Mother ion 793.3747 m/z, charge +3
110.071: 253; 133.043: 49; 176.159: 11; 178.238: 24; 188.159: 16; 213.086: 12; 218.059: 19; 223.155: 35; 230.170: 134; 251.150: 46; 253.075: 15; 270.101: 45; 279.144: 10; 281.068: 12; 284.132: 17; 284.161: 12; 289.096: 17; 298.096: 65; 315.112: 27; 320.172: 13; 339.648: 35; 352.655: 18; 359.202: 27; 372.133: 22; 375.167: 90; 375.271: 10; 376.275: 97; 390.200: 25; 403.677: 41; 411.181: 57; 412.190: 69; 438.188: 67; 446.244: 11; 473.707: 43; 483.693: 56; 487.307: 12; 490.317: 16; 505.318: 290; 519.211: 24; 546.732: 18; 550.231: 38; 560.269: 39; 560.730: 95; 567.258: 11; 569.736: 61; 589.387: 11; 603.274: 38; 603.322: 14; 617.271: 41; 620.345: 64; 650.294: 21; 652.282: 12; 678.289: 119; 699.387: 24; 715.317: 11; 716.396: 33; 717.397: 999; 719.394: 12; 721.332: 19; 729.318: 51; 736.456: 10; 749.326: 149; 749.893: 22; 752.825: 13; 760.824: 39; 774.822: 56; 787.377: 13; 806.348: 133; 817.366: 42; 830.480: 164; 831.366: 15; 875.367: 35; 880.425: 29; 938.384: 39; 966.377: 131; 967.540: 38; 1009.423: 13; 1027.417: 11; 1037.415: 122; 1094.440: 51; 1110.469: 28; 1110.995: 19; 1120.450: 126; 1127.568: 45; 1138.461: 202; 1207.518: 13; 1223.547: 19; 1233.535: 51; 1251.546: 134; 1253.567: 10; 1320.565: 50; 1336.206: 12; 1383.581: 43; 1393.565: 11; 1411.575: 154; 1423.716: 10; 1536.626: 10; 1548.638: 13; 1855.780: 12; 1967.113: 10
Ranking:
* [TMT6plex]-C[Carbamidomethyl]C[Carbamidomethyl]QAGC[Carbamidomethyl]ATIC[Carbamidomethyl]HLPDEK[TMT6plex]: confident
Monoisotopic mass: 2377.1053 Da | Precursor mass error: -1.3 ppm | Cleavages seen: 15 of 15 | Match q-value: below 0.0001 | Protein match: WAP four-disulfide core domain protein 2 (WFDC2, A0ABI8A4Y9) | Species: Felis catus | Order not fixed by the main ion series: none
Assignments: 717.397 = y4; 505.318 = y2; 110.071 = imm. H; 1138.461 = b8; 830.480 = y5; 1411.575 = b10; 749.326 = b4; 1251.546 = b9; 230.170 = tag ion; 806.348 = b5; 966.377 = b6; 1120.450 = b8-H2O; 1037.415 = b7; 678.289 = b3; 376.275 = y1; 375.167 = int TIC[Carbamidomethyl]; 298.096 = int C[Carbamidomethyl]H; 620.345 = y3; 411.181 = int IC[Carbamidomethyl]H; 774.822 = b11++; 1233.535 = b9-H2O; 133.043 = imm. C(cam); 251.150 = int HL; 1127.568 = y7; 270.101 = int C[Carbamidomethyl]H-CO; 1383.581 = a10; 938.384 = a6; 550.231 = b2; 967.540 = y6; 223.155 = int HL-CO; 1110.469 = a8; 359.202 = y4++; 390.200 = b1; 699.387 = y4-H2O; 650.294 = a3; 218.059 = int GC[Carbamidomethyl]; 1223.547 = a9; 721.332 = a4; 289.096 = int C[Carbamidomethyl]Q; 831.366 = b12++; 603.322 = y3-NH3; 787.377 = parent-H2O+++; 1009.423 = a7; 1548.638 = b11; 213.086 = int PD; 487.307 = y2-H2O; 1855.780 = b14-H2O; 1393.565 = b10-H2O

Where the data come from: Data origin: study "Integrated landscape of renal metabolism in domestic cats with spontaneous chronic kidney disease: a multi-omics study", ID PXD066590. Organism of origin: Felis catus. Sample details: material: kidney medulla. Cleaved with trypsin. The mass spectrometer used for acquisition was Orbitrap Fusion Lumos.